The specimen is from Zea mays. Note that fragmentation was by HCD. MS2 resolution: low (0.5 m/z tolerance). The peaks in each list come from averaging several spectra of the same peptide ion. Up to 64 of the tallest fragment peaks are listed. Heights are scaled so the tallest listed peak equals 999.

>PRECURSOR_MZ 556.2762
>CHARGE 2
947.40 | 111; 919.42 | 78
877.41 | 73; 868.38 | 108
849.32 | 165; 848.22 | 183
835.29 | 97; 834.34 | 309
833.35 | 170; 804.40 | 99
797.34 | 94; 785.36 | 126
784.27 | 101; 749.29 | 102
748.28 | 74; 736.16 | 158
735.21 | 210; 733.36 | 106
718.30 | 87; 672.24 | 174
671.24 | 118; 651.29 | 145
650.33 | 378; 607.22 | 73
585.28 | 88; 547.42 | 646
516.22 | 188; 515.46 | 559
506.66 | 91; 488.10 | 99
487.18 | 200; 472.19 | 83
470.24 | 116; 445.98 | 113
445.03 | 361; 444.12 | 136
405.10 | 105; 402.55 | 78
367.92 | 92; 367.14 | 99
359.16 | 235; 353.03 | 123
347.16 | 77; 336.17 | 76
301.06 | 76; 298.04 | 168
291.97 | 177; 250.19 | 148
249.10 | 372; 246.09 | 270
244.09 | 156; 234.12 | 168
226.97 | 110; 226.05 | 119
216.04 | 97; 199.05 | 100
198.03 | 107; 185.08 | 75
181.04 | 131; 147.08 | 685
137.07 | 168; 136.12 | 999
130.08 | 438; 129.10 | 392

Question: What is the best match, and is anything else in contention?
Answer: QDAM[+15.9949]YQLVK (secure)

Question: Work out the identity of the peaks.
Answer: 129.10 is y1-H2O | 136.12 is immonium Y | 147.08 is y1 | 216.04 is a2 | 226.05 is b2-H2O | 244.09 is b2 or y4 2+ | 246.09 is y2 | 298.04 is b3-NH3 | 359.16 is y3 | 444.12 is b4-H2O | 445.03 is b4-NH3 | 445.98 is b4-NH3 isotope | 470.24 is y4-NH3 | 487.18 is y4 | 547.42 is p-H2O 2+ | 607.22 is b5-H2O | 650.33 is y5 | 651.29 is y5 isotope | 735.21 is b6-H2O | 797.34 is y6 | 848.22 is b7-H2O | 868.38 is y7 | 947.40 is b8-H2O

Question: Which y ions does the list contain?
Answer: y1, y2, y3, y4, y5, y6 and y7.

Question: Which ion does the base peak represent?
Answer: m/z 136.12 represents immonium Y, namely the immonium ion of tyrosine.